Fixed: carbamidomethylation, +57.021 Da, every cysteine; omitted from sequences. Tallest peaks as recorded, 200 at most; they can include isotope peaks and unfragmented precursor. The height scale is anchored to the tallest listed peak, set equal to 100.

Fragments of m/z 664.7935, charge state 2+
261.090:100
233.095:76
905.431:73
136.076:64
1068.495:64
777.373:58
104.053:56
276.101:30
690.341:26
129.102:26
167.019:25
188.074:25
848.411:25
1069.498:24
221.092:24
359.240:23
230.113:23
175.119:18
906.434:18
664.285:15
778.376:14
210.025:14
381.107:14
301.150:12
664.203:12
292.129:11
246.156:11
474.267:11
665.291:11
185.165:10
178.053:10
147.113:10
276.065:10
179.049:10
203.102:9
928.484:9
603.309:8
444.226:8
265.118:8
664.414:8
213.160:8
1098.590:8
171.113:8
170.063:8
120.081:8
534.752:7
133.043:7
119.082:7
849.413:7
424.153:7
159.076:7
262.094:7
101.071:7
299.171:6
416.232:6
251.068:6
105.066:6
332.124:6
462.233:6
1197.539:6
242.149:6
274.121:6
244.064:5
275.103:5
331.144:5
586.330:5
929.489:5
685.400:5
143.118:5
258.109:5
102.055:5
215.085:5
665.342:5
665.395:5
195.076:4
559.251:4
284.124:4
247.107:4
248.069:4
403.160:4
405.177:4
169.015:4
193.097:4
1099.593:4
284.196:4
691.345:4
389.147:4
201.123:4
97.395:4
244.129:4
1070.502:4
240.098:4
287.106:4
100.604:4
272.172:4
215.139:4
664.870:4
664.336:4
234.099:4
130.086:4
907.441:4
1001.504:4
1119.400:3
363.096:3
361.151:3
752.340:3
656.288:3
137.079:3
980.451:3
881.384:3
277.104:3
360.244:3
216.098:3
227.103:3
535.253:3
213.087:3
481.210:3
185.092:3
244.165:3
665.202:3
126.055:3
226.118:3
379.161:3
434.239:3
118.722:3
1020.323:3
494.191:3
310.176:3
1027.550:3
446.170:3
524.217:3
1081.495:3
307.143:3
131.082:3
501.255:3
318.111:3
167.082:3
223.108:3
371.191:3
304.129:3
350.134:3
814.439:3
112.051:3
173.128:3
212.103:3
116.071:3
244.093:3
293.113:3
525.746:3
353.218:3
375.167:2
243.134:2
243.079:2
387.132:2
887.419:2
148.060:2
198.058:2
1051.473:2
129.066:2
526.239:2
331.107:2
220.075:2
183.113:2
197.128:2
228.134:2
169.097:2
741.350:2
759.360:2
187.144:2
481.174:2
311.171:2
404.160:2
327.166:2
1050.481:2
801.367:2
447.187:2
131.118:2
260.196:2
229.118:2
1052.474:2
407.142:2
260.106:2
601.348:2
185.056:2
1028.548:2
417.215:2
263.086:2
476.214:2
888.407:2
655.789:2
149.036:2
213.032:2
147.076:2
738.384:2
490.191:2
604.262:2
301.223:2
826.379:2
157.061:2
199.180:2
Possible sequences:
* MEYGASSEDIAR (99%)
Elemental formula: C54H85N15O22S
Monoisotopic mass: 1327.5714 Da
Mass error: +0.8 ppm
Explained intensity: 54%
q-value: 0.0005
Observed mass: 1327.572 Da
Peptide ends: one end was not made by the enzyme
Residues whose order the peaks leave open: none
Peak assignments: {"101.071": "int(GA-CO)", "102.055": "E immonium", "104.053": "M immonium", "129.066": "int(GA)", "131.082": "int(AS-CO)", "136.076": "Y immonium", "137.079": "Y immonium 13C", "159.076": "int(AS)", "175.119": "y1", "193.097": "int(YG-CO)", "201.123": "int(DI-CO)", "216.098": "int(GAS)", "221.092": "int(YG)", "229.118": "int(DI)", "233.095": "a2", "234.099": "a2 13C", "243.079": "b2-H2O", "246.156": "y2", "261.090": "b2", "262.094": "b2 13C", "265.118": "int(EY-CO)", "275.103": "int(EY-H2O)", "292.129": "int(YGA)", "293.113": "int(EY)", "332.124": "int(EYG-H2O)", "350.134": "int(EYG)", "359.240": "y3", "360.244": "y3 13C", "379.161": "int(YGAS)", "424.153": "b3", "474.267": "y4", "481.174": "b4", "525.746": "y10-H2O^2+", "526.239": "y10-NH3^2+", "534.752": "y10^2+", "535.253": "y10^2+ 13C", "603.309": "y5", "655.789": "precursor-H2O^2+", "690.341": "y6", "691.345": "y6 13C", "759.360": "y7-H2O", "777.373": "y7", "778.376": "y7 13C", "848.411": "y8", "849.413": "y8 13C", "887.419": "y9-H2O", "888.407": "y9-NH3", "905.431": "y9", "906.434": "y9 13C", "907.441": "y9 13C2", "1050.481": "y10-H2O", "1051.473": "y10-NH3", "1052.474": "y10-NH3 13C", "1068.495": "y10", "1069.498": "y10 13C", "1070.502": "y10 13C2", "1197.539": "y11"}

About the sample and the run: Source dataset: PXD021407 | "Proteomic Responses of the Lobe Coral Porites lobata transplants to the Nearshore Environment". Sample source (organism): Porites lobata. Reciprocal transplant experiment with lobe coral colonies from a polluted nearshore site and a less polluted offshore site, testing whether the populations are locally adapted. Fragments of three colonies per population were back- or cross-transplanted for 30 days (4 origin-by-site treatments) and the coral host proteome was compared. Conditions of this sample: material: coral fragment; extract: host S9 post-mitochondrial protein fraction, tryptic digest. Proteolysis: trypsin. Note that the data were acquired on Q Exactive with HCD fragmentation.